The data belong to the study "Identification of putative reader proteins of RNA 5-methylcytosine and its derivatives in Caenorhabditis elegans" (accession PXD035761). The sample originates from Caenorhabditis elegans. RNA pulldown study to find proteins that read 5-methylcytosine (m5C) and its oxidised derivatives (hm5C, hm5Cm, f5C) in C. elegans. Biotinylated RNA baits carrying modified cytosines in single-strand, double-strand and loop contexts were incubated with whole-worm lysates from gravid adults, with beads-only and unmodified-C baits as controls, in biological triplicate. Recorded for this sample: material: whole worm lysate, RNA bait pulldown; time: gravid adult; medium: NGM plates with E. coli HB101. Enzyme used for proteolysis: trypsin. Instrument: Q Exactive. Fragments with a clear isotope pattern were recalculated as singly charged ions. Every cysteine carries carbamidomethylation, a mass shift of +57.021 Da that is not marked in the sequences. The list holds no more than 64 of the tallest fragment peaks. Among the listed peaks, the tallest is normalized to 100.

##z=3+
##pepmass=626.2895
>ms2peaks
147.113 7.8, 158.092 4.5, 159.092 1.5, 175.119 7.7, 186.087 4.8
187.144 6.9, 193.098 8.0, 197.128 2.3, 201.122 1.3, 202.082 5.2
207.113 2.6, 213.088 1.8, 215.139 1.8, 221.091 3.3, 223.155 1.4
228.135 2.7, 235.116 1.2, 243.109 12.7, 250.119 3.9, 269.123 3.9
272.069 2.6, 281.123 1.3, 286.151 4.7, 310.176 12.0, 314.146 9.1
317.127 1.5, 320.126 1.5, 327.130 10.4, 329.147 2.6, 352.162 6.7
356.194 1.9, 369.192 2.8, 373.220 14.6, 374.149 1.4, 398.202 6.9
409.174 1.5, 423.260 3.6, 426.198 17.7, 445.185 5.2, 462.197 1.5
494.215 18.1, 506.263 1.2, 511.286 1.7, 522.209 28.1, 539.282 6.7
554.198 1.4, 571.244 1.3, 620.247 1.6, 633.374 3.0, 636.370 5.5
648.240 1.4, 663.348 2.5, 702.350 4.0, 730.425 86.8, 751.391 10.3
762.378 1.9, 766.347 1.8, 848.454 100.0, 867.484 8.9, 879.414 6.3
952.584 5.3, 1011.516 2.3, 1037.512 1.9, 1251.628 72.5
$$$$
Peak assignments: y1 (147.113) | y2 (310.176) | y3 (423.260) | y5 (636.370) | y6 (751.391) | y7 (848.454) | y8 (1011.516) | y8^2 (506.263) | b3 (243.109) | b4 (314.146) | b5 (445.185) | b7-17 (648.240) | a4 (286.151) | int NAM (317.127) | int PDN (327.130) | int DNV (329.147) | int NAMG (374.149) | int PDNV (426.198) | int SNYP (462.197) | int PDNVI (539.282) | int PDNVIY (702.350)
Ranked matches:
- GANAMGYSNYPDNVIYK	0.99
Mods: none
Elemental formula: C83H121N21O27S
Calculated mass: 1875.8461 Da
Bond coverage: 10 of 16
Protein's organism: Caenorhabditis elegans